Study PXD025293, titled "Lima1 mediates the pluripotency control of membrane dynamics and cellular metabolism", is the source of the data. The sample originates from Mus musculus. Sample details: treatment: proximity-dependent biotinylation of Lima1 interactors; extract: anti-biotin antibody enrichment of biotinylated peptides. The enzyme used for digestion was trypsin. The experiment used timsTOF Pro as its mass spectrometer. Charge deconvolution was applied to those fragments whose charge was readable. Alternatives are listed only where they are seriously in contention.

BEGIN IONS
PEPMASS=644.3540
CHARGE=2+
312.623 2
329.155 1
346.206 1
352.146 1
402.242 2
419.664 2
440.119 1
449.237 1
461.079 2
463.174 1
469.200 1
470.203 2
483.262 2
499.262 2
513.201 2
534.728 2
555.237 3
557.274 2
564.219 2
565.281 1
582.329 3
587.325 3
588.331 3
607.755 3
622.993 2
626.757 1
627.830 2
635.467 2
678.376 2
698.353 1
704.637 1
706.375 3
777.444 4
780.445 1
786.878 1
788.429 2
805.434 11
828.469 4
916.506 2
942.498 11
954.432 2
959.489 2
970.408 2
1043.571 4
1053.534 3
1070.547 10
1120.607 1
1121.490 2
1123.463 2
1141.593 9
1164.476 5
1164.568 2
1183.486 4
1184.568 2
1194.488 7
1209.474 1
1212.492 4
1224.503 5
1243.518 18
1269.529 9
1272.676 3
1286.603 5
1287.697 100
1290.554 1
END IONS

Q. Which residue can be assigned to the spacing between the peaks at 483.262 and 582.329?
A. It works out to 99.067, which fits valine (V) (residue mass 99.068).

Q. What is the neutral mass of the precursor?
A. M = (m/z − 1.00728) × 2 = 1286.693 Da.

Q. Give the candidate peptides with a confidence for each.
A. RC[Carbamidomethyl]YLLVHQAK, probability 98%

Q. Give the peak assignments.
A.
precursor 1287.697
b7 942.498
b6 805.434
b8 1070.547
b9 1141.593
a6 777.444
b5 706.375
b8-17 1053.534
y5 582.329
y4 483.262
y6-17 678.376
b3-17 463.174
y3 346.206

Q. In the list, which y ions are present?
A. y3, y4 and y5.

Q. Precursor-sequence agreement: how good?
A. Calculated m/z: 644.3532; error: +1.3 ppm.

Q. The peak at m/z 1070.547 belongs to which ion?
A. You are looking at b8 at m/z 1070.547, which corresponds to the first 8 residues (RCYLLVHQ), charge 1+.